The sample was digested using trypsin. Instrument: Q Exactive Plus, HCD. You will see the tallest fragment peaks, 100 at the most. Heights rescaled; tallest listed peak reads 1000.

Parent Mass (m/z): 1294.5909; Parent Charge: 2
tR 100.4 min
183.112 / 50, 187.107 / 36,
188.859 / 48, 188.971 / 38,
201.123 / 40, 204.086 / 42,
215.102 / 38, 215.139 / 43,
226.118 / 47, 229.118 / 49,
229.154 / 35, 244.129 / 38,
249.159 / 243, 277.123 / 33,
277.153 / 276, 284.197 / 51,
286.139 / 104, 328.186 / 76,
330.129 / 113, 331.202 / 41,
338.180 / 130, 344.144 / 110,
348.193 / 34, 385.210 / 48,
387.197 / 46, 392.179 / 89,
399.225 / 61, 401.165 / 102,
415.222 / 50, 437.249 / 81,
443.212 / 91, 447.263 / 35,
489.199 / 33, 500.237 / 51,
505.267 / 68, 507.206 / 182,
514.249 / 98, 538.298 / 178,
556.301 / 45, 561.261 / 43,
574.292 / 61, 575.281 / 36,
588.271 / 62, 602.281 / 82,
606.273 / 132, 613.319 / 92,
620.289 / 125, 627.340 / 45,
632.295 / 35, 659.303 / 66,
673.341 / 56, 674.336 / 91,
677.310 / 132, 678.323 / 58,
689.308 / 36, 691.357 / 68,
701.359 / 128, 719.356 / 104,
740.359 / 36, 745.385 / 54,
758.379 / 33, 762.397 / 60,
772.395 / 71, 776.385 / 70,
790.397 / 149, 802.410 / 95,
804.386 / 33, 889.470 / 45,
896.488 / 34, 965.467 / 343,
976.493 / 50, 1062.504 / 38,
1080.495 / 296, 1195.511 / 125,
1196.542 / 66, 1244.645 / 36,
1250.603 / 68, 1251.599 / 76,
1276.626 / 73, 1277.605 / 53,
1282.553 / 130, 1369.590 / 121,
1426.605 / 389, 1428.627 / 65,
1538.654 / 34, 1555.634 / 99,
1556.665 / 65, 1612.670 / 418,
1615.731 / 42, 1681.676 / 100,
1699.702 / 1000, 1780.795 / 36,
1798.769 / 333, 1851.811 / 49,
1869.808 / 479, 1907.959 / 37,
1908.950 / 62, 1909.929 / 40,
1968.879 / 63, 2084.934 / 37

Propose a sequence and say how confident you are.
LYLDDVAVSGEGSSN[+0.9840]DYTYTVYR (99%)

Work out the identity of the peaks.
183.112 TV-H2O internal, 187.107 VS internal, 201.123 TV internal, 215.102 DV internal, 226.118 VSG-H2O internal, 229.118 LD internal, 244.129 VSG internal, 249.159 a2, 277.153 b2, 286.139 DVA internal, 330.129 DDV internal, 338.180 y2, 344.144 LDD internal, 385.210 DVAV internal, 392.179 YLD internal, 401.165 DDVA internal, 437.249 y3, 443.212 LDDV internal, 505.267 b4, 507.206 YLDD internal, 538.298 y4, 602.281 b5-H2O, 620.289 b5, 701.359 y5, 719.356 b6, 762.397 a7, 772.395 b7-H2O, 790.397 b7, 802.410 y6, 889.470 b8, 965.467 y7, 976.493 b9, 1080.495 y8, 1195.511 y9, 1282.553 y10, 1369.590 y11, 1426.605 y12, 1555.634 y13, 1612.670 y14, 1681.676 y15-H2O, 1699.702 y15, 1798.769 y16, 1851.811 y17-H2O, 1869.808 y17, 1968.879 y18

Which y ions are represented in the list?
y2, y3, y4, y5, y6, y7, y8, y9, y10, y11, y12, y13, y14, y15, y16, y17 and y18.

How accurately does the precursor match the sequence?
Theory gives m/z 1294.5874; the error is then +2.7 ppm.

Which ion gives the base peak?
The peak at m/z 1699.702 is the ion y15, which here means the last 15 residues (SGEGSSNDYTYTVYR), charge 1+.

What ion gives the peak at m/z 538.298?
m/z 538.298 is labelled y4, which refers to the last 4 residues (TVYR), charge 1+.